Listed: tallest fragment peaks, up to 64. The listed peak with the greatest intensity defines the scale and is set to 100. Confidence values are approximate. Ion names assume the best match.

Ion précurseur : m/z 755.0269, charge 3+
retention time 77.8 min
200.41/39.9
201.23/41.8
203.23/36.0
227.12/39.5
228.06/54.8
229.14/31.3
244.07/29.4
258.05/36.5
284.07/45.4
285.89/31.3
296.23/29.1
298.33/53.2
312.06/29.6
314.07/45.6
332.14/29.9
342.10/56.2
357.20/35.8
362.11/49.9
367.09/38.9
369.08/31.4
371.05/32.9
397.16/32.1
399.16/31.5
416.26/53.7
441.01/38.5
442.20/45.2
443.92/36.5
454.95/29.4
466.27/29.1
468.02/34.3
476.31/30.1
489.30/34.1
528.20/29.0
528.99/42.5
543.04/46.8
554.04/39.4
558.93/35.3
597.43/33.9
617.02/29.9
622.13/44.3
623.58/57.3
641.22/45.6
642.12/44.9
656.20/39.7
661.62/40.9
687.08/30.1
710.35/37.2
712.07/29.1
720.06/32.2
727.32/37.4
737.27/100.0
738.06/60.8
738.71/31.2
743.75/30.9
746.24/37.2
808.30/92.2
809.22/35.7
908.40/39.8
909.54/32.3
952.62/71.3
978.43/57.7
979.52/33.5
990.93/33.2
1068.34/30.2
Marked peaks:
y3+: 362.11
y5+: 622.13
y5++: 312.06
y6+: 737.27
y7+: 808.30
y9+: 978.43
y12++: 656.20
y16++: 908.40
b2+: 228.06
y2-NH3+: 244.07
y13-H2O++: 712.07
y7+ isotope: 809.22
y9+ isotope: 979.52
Top hit: NLYGDMEEYAVAVADFLTNK [highly likely]
Mods: none
Calculated monoisotopic mass: 2262.0515 Da
Backbone bonds with an ion: 8 of 19
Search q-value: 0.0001
Source protein: Rap phosphatase (rapP, R9RWQ9)
Position in protein: 338-357
Organism: Bacillus subtilis
Measured neutral mass: 2262.059 Da
Order taken from the database: N1-L2, Y3-G4, D5-E8, Y9-V11, A12-V13, F16-L17, T18-K20

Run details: This one is from Bacillus subtilis subsp. subtilis NCIB 3610 = ATCC 6051 = DSM 10. Conditions of this sample: strain: NCIB 3610; material: pellicle biofilm cells; time: 32 h. Proteins were cut into peptides with trypsin. How were the ions fragmented? By HCD. Fragment tolerance: 0.5 m/z.